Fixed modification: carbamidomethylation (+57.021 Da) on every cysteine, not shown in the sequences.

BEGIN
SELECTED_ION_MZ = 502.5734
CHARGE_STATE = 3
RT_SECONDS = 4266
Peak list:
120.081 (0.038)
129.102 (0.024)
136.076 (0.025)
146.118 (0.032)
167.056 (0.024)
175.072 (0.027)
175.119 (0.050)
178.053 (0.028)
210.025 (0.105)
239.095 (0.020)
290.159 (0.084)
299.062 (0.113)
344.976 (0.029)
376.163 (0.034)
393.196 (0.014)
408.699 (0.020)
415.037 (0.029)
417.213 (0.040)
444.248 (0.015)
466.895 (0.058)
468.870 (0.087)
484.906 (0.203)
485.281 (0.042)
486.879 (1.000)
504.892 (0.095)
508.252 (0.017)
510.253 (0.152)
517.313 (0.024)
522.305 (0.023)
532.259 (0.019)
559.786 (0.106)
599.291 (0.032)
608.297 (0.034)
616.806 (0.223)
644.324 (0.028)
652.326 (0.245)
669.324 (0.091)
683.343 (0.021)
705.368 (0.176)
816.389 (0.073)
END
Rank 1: DSANVWFHRW[Dioxidation]R (90%)
Modified residues: dioxidation on W10; Molecular formula: C68H92N22O18; Calculated mass: 1504.6960 Da; Precursor error: +1.6 ppm; Matched intensity: 33%; Cleavages seen: 6 of 10; Neutral mass: 1504.698 Da; Order not shown by the fragments: D1-S2, F7-W10
Annotated peaks: y9 2+ = 652.326, y8 2+ = 616.806, y6 2+ = 510.253, y7 2+ = 559.786, y4-NH3 = 669.324, y5-NH3 = 816.389, y1 = 175.119, y5 2+ = 417.213, Imm-F = 120.081, y8-NH3 2+ = 608.297, y2-NH3 = 376.163, a2 = 175.072, y5-NH3 2+ = 408.699, y3-NH3 = 532.259

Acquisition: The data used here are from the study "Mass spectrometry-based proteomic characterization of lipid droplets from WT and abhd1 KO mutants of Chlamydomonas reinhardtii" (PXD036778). The sample material stems from Chlamydomonas reinhardtii. Experimental condition: material: isolated lipid droplets; treatment: nitrogen starvation; genotype: abhd1-1 knockout. Proteins were subjected to digestion with trypsin. Measurements were performed with Q Exactive HF as the instrument.